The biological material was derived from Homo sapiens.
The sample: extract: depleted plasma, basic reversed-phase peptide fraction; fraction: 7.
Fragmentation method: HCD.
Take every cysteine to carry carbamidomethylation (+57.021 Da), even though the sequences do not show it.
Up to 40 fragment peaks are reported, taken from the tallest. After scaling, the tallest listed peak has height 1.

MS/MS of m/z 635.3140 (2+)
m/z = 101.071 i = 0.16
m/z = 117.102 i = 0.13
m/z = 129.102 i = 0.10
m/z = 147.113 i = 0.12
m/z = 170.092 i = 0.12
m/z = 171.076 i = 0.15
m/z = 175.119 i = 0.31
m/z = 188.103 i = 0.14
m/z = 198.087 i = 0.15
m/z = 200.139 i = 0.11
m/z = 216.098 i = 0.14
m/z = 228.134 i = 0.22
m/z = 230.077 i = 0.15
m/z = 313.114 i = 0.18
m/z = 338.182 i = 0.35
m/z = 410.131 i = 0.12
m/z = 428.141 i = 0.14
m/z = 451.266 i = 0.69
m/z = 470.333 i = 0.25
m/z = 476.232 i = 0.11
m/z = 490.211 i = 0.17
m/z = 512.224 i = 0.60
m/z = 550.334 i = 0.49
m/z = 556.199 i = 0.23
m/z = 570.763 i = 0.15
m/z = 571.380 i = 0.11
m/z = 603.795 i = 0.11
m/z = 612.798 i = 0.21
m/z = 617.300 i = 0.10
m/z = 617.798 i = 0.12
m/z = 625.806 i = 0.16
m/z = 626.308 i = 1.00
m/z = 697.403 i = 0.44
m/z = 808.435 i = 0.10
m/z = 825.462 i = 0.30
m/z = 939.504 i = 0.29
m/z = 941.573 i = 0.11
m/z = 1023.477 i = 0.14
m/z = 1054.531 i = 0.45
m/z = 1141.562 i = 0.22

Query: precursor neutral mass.
From (m/z − 1.00728) × 2 we get 1268.613 Da.

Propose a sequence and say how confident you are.
QSN(deam)NQFVLYR [near certain]

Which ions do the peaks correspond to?
y1	175.119
y2	338.182
y3	451.266
y4	550.334
y5	697.403
y6	825.462
y7	939.504
y8	1054.531
y9	1141.562
b2	216.098
y6-NH3	808.435
b2-H2O	198.087
b3-H2O	313.114
b4-NH3	428.141
b5-NH3	556.199
a1	101.071
a2	188.103
prec-H2O++	626.308
internal N(deam)N	230.077

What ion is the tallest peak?
m/z 626.308 represents prec-H2O++, namely the whole peptide after loss of water.

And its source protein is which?
Kininogen-1 (KNG1, P01042), residues 49 to 58.